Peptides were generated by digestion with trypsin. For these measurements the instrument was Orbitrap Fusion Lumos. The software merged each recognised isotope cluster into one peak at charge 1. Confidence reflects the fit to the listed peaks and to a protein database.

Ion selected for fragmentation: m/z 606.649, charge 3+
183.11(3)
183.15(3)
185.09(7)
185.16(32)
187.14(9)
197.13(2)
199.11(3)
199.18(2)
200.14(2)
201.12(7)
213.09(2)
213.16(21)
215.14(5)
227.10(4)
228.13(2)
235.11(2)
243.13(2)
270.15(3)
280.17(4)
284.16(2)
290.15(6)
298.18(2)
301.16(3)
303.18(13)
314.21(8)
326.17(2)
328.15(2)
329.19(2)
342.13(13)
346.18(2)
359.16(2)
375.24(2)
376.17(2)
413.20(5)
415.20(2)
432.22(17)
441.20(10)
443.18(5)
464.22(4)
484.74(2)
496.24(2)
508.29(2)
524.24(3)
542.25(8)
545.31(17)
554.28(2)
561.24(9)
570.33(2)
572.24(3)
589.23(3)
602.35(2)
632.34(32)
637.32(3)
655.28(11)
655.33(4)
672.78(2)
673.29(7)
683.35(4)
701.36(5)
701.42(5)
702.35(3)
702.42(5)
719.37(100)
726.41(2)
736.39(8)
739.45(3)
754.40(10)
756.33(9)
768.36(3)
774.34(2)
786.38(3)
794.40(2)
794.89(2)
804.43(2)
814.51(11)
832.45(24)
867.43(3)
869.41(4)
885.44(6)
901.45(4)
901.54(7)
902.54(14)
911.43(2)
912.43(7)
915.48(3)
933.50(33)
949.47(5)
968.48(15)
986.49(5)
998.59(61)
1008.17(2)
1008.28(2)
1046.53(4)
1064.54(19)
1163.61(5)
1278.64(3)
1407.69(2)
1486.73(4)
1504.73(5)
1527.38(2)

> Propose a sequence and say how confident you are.
LVTPEDVMTISSLEQR
Confidence: firm, 99%

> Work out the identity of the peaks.
183.11 internal VT-H2O, 185.16 a2, 187.14 internal TI-CO, 197.13 internal TI-H2O, 199.11 internal TP, 201.12 internal VT, 213.16 b2, 215.14 internal TI, 227.10 internal PE, 243.13 internal LE, 280.17 internal VTP-H2O, 298.18 internal VTP, 303.18 y2, 314.21 b3, 328.15 internal TPE, 342.13 internal PED, 346.18 internal MTI, 415.20 y3-NH3, 432.22 y3, 441.20 internal PEDV, 443.18 internal TPED, 545.31 y4, 572.24 internal PEDVM, 632.34 y5, 637.32 b6-H2O, 655.33 b6, 673.29 internal PEDVMT, 701.36 y6-H2O, 702.35 y6-NH3, 719.37 y6, 726.41 a7, 736.39 b7-H2O, 754.40 b7, 794.40 y14-H2O^2+, 794.89 y14-NH3^2+, 832.45 y7, 867.43 b8-H2O, 885.44 b8, 915.48 y8-H2O, 933.50 y8, 968.48 b9-H2O, 986.49 b9, 1046.53 y9-H2O, 1064.54 y9, 1163.61 y10, 1278.64 y11, 1407.69 y12, 1486.73 y13-H2O, 1504.73 y13

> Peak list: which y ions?
y2, y3, y4, y5, y6, y7, y8, y9, y10, y11, y12 and y13.